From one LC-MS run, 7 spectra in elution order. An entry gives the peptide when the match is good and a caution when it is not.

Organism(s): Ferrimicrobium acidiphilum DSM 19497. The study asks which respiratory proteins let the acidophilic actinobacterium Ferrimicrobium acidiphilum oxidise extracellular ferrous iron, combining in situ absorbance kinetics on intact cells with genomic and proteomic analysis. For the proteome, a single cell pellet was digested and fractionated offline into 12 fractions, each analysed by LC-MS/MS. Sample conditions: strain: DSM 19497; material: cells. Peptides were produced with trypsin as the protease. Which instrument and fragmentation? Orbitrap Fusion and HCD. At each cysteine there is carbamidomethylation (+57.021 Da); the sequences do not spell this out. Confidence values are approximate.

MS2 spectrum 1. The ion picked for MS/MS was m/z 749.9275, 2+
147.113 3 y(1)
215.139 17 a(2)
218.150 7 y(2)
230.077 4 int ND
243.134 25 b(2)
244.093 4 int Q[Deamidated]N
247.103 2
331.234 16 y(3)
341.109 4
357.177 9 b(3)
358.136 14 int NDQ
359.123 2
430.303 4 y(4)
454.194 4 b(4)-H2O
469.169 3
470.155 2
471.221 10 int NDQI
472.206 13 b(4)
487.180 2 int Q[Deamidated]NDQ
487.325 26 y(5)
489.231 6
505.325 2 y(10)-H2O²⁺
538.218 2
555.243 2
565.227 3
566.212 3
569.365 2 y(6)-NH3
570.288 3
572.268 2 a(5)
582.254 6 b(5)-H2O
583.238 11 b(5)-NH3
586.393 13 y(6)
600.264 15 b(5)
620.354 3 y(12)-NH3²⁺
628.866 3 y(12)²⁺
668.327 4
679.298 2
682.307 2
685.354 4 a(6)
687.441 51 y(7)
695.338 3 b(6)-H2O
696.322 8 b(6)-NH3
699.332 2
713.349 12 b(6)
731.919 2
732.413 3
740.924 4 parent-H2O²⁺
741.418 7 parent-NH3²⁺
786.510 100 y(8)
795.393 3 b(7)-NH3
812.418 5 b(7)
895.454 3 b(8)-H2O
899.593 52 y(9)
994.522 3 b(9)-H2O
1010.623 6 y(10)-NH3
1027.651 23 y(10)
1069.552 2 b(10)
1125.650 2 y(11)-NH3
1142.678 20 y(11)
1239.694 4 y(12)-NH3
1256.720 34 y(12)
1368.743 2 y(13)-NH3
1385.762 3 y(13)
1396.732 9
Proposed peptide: LQ[Deamidated]NDQIVTVGVLAK
Posterior probability: 99%
Close rivals: n/a

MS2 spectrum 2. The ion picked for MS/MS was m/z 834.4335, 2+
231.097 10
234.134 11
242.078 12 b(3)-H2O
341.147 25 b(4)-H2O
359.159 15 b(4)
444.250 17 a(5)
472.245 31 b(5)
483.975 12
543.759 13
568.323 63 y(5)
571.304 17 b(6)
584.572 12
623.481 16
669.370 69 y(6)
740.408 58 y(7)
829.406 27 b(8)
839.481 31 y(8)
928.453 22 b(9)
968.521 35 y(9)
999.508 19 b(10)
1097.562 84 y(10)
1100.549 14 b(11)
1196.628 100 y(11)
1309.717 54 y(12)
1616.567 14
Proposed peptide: N[Deamidated]GSVIVEEVATPQPAR
Posterior probability: 98%
Close rivals: n/a

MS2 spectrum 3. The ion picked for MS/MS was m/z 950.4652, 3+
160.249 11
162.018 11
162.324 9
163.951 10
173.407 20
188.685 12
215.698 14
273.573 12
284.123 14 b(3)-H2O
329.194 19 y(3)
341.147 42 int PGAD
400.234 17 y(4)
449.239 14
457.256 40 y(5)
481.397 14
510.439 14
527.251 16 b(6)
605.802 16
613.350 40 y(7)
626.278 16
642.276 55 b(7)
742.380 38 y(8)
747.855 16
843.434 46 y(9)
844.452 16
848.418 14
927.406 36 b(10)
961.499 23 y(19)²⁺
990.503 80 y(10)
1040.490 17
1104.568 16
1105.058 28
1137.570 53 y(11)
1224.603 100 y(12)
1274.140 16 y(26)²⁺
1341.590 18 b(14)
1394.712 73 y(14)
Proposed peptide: ATEPGADPSTPLM[Oxidation]GIGLSFFTEGVGAGPR as its M+1 isotope
Posterior probability: 90%
Close rivals: ATEPGADPSTP[Oxidation]LMGIGLSFFTEGVGAGPR as its M+1 isotope (5%)

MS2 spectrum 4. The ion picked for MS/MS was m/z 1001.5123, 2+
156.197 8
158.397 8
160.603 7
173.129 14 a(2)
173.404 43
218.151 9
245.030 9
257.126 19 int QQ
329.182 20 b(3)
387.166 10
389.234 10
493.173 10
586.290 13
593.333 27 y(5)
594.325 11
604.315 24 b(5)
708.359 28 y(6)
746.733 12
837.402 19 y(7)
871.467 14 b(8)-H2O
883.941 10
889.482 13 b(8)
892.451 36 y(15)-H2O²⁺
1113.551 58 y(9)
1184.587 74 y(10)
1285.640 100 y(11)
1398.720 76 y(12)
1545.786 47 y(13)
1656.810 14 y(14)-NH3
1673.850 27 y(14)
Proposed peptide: TVQQFLTAIYEN[Deamidated]GFIEK
Posterior probability: 98%
Close rivals: n/a

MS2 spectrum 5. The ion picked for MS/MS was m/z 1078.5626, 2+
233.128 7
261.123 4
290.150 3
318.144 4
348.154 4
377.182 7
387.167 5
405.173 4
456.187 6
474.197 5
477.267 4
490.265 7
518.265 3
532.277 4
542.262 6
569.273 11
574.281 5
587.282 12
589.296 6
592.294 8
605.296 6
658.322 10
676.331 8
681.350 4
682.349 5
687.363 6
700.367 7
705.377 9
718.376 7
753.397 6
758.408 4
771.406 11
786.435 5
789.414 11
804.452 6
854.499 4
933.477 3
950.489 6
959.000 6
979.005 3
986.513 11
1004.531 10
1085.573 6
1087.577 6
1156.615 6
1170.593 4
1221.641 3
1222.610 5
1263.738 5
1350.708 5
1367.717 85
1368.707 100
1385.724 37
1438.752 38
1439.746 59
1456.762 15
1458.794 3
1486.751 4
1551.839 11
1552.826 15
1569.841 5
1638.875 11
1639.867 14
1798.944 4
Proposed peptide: no peptide assigned

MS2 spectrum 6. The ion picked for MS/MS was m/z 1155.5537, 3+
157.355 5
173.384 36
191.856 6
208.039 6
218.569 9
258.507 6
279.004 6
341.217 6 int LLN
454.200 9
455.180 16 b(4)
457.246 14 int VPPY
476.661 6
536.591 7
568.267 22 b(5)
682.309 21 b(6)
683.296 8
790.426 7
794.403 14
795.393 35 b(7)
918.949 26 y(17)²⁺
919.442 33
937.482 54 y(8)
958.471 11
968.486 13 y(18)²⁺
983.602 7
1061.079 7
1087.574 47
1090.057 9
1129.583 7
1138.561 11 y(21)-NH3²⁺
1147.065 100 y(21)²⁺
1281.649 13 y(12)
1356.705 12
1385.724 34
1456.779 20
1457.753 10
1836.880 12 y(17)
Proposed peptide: EN[Ammonia-loss]DLLNLYDVPPYVPNTQDSGSIPFVDFANK
Posterior probability: 35%
Close rivals: n/a

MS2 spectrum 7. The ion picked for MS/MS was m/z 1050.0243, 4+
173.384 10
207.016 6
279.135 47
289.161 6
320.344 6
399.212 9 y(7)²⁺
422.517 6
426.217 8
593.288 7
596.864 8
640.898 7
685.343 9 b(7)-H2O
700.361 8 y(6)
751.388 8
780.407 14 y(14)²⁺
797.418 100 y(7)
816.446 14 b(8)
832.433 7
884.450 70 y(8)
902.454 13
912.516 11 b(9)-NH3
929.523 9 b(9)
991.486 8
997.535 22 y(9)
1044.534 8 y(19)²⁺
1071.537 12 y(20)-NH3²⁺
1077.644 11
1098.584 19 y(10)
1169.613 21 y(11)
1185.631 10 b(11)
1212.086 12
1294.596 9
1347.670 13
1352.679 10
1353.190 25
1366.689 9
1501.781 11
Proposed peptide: QLSTATTILQQDEAYCTLAVNSDLYNLATLSPPNDLNK as its M+1 isotope
Posterior probability: 90%
Close rivals: n/a